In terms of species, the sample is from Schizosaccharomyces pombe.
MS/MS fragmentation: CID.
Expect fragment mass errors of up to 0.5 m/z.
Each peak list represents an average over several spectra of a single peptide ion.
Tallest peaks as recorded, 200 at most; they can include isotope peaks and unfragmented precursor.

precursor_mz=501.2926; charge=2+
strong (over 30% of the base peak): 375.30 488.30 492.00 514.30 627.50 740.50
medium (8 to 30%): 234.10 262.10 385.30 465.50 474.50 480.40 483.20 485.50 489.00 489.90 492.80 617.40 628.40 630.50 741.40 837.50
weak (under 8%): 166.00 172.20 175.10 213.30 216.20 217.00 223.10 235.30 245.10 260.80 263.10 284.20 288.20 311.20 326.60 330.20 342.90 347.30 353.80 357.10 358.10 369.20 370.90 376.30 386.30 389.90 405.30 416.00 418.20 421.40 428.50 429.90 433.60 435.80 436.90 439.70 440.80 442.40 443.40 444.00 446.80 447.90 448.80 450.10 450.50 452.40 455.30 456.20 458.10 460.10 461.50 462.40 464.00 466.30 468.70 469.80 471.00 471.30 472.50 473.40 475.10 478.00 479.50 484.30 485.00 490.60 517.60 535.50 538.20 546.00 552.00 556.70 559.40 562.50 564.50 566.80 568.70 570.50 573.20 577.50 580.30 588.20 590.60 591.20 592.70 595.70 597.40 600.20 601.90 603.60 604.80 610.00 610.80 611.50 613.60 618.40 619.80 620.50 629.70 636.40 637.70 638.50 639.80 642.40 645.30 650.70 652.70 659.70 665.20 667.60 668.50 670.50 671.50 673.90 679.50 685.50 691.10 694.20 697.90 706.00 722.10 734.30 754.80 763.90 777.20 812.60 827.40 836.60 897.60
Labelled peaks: y1 +R at 175.10, y2 +L at 288.20, y3 +P at 385.30, y4 +E at 514.30, y5 +I at 627.50, y6 +L at 740.50, b2 +NF at 262.10, b3 +L at 375.30, b4 +I at 488.30, b5 +E at 617.40, b2-NH3 at 245.10, b4-NH3 at 471.30, a2 at 234.10, p-H2O^2 at 492.00, b3 isotope at 376.30, y3 isotope at 386.30, b5 isotope at 618.40, y5 isotope at 628.40, y6 isotope at 741.40
Sequence: NFLIEPLR
P(correct): 99%
Alternative assignments: none in contention
Modifications: none
Protein: Protein csx2 (csx2, Q9UUE2)
Position in protein: 340-347
Order not shown by the fragments: N1-F2